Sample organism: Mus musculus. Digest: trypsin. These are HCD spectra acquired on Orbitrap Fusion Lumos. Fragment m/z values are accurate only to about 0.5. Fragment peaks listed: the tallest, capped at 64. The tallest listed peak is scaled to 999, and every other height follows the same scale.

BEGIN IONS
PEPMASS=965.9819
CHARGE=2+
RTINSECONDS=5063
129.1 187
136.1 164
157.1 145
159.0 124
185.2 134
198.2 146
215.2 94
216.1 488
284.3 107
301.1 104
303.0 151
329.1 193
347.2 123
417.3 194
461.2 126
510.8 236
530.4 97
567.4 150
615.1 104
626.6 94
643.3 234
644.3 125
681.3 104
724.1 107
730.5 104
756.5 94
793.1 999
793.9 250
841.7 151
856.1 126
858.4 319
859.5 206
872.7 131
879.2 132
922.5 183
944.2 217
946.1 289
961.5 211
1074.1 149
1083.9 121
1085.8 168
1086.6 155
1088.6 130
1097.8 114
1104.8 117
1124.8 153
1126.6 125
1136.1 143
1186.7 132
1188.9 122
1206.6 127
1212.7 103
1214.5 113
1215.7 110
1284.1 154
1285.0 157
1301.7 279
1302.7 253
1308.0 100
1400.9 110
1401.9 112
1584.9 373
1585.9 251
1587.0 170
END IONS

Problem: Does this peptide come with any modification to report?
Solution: None to report.

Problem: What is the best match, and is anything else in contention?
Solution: NTMPSVSEDVDLLLNQR
Probability: 0.99

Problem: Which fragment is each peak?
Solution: 157.1 y1-H2O, 198.2 b2-H2O, 216.1 b2, 329.1 b3-H2O, 347.2 b3, 417.3 y3, 530.4 y4, 756.5 y6, 793.1 y14++, 858.4 y15++, 961.5 b9, 1085.8 y9, 1214.5 y10, 1301.7 y11, 1302.7 y11 isotope, 1400.9 y12, 1584.9 y14, 1585.9 y14 isotope